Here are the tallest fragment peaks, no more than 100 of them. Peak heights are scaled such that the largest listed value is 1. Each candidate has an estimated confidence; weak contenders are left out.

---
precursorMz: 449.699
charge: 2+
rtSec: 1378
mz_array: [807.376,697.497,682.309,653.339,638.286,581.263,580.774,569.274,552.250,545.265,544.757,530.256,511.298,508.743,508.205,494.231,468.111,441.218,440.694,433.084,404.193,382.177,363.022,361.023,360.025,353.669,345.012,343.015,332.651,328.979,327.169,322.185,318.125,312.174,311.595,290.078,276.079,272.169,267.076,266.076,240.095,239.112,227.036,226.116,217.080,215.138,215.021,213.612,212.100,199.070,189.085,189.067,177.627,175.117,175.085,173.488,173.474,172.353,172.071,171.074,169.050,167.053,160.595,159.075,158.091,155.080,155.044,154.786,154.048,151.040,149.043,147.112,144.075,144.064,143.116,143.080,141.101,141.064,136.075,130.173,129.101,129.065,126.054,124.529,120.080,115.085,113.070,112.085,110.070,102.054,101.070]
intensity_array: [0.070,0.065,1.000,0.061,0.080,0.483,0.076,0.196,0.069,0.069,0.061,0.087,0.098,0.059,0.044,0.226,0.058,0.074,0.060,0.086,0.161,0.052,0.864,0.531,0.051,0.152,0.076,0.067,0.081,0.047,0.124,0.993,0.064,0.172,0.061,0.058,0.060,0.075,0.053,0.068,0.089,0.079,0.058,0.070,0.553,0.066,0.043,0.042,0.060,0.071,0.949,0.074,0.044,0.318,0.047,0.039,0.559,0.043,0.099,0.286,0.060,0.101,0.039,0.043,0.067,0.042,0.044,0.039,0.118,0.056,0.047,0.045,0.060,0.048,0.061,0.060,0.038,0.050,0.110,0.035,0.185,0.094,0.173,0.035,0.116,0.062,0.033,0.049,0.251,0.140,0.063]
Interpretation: SETSGDFR - high, 98%
Formula: C36H55N11O16 | Calculated monoisotopic mass: 897.3828 Da | Backbone bonds with an ion: 5 of 7 | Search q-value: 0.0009 | Order not fixed by the main ion series: S1-E2, G5-D6
Peak annotations: imm(E) = 102.054 | imm(R-NH3) = 112.085 | imm(F) = 120.080 | y1-NH3+ = 158.091 | y1+ = 175.117 | a2+ = 189.085 | b2-H2O+ = 199.070 | b2+ = 217.080 | b3+ = 318.125 | y2+ = 322.185 | y6-H2O++ = 332.651 | p-H2O++ = 440.694 | y4+ = 494.231 | y5+ = 581.263 | y6+ = 682.309

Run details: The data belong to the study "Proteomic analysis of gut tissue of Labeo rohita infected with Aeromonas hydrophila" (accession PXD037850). The sample analysed here came from Labeo rohita. Sample conditions: material: intestine tissue; treatment: vehicle (PBS injection); time: 48 hours post infection. Protease used: trypsin. MS2 spectra: HCD, acquired on Orbitrap Fusion.